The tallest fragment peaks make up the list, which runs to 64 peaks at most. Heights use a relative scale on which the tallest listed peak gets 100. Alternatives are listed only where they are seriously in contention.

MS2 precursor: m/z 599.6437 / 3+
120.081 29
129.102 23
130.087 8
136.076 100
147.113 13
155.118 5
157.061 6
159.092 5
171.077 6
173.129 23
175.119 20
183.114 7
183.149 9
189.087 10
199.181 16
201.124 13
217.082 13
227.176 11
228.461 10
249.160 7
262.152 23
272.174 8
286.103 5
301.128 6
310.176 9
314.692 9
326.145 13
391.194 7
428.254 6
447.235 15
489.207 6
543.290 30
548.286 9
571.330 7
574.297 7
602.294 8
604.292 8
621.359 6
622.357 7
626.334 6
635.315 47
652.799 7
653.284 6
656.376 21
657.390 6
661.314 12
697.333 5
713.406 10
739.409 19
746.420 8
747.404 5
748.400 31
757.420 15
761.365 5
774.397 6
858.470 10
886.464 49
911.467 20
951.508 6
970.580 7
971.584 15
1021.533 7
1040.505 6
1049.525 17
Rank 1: LSRADLTEYLSTHYK (99%)
Modifications: none | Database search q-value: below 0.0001 | Protein match: Cytochrome b-c1 complex subunit 1, mitochondrial (UQCRC1, P31930) | Residues: 211-225 | Organism: Homo sapiens | Observed mass: 1795.909 Da
Interpreted peaks: y1-H2O at 129.102; y1-NH3 at 130.087; Y immonium at 136.076; y1 at 147.113; internal ST-H2O at 171.077; a2 at 173.129; b2-H2O at 183.114; internal ST at 189.087; b2 at 201.124; internal HY at 301.128; y2 at 310.176; internal STH at 326.145; y3 at 447.235; internal STHY at 489.207; b5 at 543.290; y4 at 548.286; y5 at 635.315; b6 at 656.376; b7-H2O at 739.409; y6 at 748.400; b7 at 757.420; a8 at 858.470; b8 at 886.464; y7 at 911.467; a9 at 1021.533; y8 at 1040.505; b9 at 1049.525

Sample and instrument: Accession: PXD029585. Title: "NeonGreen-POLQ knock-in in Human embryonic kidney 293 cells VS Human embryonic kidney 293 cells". The analysed material came from Homo sapiens. Experimental condition: strain: HEK-293T; material: nuclear extract; extract: mNeonGreen-Trap immunoprecipitation. Digestion of the proteins employed trypsin. Fragmentation by HCD; spectra measured on Orbitrap Exploris 480.